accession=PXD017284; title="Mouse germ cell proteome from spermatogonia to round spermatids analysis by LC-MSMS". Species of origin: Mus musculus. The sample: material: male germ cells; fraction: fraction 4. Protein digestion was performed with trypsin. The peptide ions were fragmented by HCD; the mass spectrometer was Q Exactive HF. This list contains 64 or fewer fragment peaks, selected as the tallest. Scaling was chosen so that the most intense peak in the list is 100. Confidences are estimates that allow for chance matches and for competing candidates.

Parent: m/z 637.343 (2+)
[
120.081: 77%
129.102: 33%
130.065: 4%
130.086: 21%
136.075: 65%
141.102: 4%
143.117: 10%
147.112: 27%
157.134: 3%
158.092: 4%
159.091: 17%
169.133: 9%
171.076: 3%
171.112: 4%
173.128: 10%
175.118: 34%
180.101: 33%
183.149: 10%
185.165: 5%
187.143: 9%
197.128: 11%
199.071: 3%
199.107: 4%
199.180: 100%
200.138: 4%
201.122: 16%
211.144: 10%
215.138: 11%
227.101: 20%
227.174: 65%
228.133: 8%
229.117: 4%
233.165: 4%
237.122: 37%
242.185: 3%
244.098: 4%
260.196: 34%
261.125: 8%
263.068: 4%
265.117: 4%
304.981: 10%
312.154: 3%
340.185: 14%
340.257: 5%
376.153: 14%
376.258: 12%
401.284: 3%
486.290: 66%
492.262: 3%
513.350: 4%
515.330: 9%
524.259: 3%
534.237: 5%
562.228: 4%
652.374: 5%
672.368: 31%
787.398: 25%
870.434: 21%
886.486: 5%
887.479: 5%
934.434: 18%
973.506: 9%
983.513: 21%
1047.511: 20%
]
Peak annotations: y1 +K (147.112) | y2 +L (260.196) | y4 +PE (486.290) | y5 +W (672.368) | y6 +D (787.398) | y7 +M[+15.9949] (934.434) | y8 +L (1047.511) | y8²⁺ (524.259) | b2 +LL (227.174) | b3 +L (340.257) | y1-H2O (129.102) | y1-NH3 (130.086) | y2-H2O (242.185) | y7-CH4SO (870.434) | y8-CH4SO (983.513) | y8-CH4SO²⁺ (492.262) | a2 (199.180) | int PE-CO (199.107) | int PE (227.101) | int LM[+15.9949] (261.125) | int M[+15.9949]D (263.068) | int PEL (340.185) | int LM[+15.9949]D (376.153) | int LM[+15.9949]DW (562.228) | immonium W (159.091)
Interpretation: LLLM[+15.9949]DWPELK (prob. 0.99)
Mods: oxidation on M4
Cleavages seen: 7 of 9
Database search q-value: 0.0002
Protein match: Structural maintenance of chromosomes flexible hinge domain-containing protein 1 (Smchd1, Q6P5D8)
Location: 1258-1267
Measured neutral mass: 1272.671 Da
Residues whose order the peaks leave open: P7-E8